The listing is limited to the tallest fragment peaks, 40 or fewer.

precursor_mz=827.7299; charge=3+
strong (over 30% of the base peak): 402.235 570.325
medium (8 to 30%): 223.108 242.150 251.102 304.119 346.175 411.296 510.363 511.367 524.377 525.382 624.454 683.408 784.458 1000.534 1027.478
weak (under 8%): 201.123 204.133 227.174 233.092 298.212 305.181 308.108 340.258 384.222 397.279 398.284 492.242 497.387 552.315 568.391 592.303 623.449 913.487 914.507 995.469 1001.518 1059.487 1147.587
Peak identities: no assignments
Top candidate: unassigned

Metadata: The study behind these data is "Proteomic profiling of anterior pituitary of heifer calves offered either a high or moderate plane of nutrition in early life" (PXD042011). The sample analysed here came from Bos taurus. Sample details: material: anterior pituitary; treatment: high plane of nutrition; time: 21 weeks of age. Proteins were cut into peptides with trypsin. Acquisition details: instrument Q Exactive HF, fragmentation HCD.